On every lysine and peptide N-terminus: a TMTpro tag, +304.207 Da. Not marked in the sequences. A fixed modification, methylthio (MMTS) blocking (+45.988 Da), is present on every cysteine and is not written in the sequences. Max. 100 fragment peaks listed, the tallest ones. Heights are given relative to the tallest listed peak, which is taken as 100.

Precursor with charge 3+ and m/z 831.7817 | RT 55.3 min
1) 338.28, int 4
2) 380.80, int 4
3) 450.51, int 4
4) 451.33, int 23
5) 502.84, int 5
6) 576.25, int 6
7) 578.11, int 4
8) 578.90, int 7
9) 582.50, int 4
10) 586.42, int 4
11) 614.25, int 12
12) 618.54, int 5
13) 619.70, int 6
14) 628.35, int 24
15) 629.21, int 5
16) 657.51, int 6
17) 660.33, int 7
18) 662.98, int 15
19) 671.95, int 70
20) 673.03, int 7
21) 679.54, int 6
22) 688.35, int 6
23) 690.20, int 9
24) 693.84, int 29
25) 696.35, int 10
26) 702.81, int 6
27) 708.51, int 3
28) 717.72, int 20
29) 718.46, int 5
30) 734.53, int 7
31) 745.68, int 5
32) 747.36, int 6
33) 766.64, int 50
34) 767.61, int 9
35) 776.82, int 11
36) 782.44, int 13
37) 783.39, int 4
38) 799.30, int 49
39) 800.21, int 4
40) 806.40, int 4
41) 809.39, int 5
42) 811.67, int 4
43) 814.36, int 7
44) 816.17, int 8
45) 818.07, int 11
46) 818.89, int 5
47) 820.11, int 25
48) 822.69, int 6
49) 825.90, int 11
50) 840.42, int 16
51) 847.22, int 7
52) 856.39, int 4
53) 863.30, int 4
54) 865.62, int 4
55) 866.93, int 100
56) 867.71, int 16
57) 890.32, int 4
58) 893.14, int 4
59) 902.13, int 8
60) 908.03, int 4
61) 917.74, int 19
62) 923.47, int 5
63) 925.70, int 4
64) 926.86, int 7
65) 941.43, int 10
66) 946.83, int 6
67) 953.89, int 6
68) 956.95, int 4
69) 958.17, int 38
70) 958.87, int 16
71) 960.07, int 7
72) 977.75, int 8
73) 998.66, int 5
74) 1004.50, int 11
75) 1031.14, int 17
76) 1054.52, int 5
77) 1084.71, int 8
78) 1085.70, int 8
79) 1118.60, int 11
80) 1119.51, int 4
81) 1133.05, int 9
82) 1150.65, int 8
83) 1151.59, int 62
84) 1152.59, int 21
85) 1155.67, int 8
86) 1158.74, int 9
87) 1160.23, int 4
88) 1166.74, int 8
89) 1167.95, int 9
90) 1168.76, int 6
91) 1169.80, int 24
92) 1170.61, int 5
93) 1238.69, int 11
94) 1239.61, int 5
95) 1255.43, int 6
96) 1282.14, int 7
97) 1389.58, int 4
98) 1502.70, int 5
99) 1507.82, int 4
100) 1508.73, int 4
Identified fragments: {"451.33": "y1", "696.35": "y3", "840.42": "y5", "941.43": "y6", "1054.52": "y7", "1151.59": "y8", "576.25": "y8^2", "1238.69": "y9", "688.35": "y10^2", "747.36": "b4", "1004.50": "b6", "1118.60": "b7", "628.35": "b8^2", "671.95": "b9^2", "776.82": "b11^2", "923.47": "y6-H2O", "662.98": "b9-H2O^2", "825.90": "prec-H2O^3", "1119.51": "b7 M+1", "1152.59": "y8 M+1", "1239.61": "y9 M+1"}
Match: SLLEQENHSPLTGSNMK - 99%
Elemental formula: C94[13C]14H179N25[15N]4O35S
Calculated mass: 2492.3190 Da
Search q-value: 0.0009
Protein: SLIT and NTRK-like protein 6 (SLITRK6, Q9H5Y7)
Protein positions: 720-736
Precursor neutral mass: 2492.323 Da
Order not fixed by the main ion series: S1-E4, Q5-E6, G13-S14, N15-M16

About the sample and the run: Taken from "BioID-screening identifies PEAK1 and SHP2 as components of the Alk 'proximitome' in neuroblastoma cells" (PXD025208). The biological material was derived from Homo sapiens. Sample conditions: strain: neuroblastoma cell line expressing inducible ALK-BirA*; material: cells; extract: streptavidin pull-down of biotinylated proteins. Cleavage enzyme: trypsin. Instrument used: Orbitrap Fusion Lumos. Fragmentation used: CID. Fragment masses are of low resolution, good to about 0.5 m/z.